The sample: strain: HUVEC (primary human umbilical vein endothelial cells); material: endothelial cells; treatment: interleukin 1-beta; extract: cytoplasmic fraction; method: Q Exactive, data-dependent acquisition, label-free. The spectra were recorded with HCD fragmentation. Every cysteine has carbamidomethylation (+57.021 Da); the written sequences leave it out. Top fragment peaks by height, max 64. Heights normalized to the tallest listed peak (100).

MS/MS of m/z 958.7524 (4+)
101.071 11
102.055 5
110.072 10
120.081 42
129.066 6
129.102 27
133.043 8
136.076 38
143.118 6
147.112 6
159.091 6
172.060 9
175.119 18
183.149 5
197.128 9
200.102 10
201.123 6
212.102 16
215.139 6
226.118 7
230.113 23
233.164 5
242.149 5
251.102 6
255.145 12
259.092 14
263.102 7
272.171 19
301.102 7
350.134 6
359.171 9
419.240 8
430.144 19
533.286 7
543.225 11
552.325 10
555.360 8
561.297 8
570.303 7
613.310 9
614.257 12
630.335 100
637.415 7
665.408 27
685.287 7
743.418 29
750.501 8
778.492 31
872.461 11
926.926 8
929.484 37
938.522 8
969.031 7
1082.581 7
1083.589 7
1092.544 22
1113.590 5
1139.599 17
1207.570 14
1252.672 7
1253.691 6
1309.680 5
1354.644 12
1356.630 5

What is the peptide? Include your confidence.
1. RPQVAIICGSGLGGLTDKLTQAQIFDYGEIPNFPR, 99%

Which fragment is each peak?
m/z 101.071: imm. Q
m/z 102.055: imm. E
m/z 120.081: imm. F
m/z 133.043: imm. C(cam)
m/z 136.076: imm. Y
m/z 175.119: y1
m/z 197.128: internal LT-H2O
m/z 200.102: internal QA
m/z 212.102: internal PN
m/z 215.139: internal LT
m/z 226.118: internal PQ
m/z 230.113: internal TQ
m/z 242.149: internal QI
m/z 255.145: y2-NH3
m/z 263.102: internal FD
m/z 272.171: y2
m/z 350.134: internal YGE
m/z 359.171: internal PNF
m/z 419.240: y3
m/z 533.286: y4
m/z 552.325: b5
m/z 561.297: b11-H2O^2
m/z 570.303: b11^2
m/z 613.310: y5-NH3
m/z 630.335: y5
m/z 637.415: a6
m/z 665.408: b6
m/z 743.418: y6
m/z 750.501: a7
m/z 778.492: b7
m/z 872.461: y7
m/z 929.484: y8
m/z 938.522: b8
m/z 969.031: b19^2
m/z 1082.581: b10
m/z 1083.589: b21^2
m/z 1092.544: y9
m/z 1139.599: b11
m/z 1207.570: y10
m/z 1252.672: b12
m/z 1354.644: y11

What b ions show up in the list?
b5, b6, b7, b8, b10, b11, b12, b19 and b21.

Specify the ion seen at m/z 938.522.
The ion observed at m/z 938.522 is b8. It represents the first 8 residues (RPQVAIIC), charge 1+.

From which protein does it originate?
Purine nucleoside phosphorylase (PNP, P00491), residues 24 to 58.

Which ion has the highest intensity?
That's y5 at m/z 630.335, in other words the last 5 residues (PNFPR), charge 1+.